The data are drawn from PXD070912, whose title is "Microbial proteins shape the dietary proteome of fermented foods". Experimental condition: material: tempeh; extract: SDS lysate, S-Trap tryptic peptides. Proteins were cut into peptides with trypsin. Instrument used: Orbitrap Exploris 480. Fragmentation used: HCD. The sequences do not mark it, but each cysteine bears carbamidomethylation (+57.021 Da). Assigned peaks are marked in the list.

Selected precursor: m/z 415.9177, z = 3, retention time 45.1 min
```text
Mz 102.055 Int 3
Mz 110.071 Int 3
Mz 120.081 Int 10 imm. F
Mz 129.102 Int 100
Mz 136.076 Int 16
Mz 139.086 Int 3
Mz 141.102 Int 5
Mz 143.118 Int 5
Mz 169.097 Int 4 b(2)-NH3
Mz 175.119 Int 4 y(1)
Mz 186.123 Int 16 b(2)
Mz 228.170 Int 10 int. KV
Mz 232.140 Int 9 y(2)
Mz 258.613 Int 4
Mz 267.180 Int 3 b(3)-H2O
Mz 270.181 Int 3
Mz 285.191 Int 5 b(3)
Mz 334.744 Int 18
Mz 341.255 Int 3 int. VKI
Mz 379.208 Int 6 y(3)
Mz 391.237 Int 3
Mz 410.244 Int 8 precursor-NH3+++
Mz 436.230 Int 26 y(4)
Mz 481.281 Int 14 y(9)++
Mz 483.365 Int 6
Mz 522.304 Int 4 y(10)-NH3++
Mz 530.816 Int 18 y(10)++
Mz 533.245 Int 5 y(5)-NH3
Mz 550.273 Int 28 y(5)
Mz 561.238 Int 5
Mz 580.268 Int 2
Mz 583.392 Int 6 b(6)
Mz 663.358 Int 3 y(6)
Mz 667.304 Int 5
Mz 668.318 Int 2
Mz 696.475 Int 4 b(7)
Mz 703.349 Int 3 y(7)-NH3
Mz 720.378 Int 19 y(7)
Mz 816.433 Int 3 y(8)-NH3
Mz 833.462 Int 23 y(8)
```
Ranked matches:
1) GKVKIGINGFGR: 99%
Modifications: none
Molecular formula: C56H96N18O14
Monoisotopic mass: 1244.7353 Da
Share of listed intensity explained: 56%
Cleavages seen: 10 of 11
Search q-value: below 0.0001
Residues the ladder does not order: G1-K2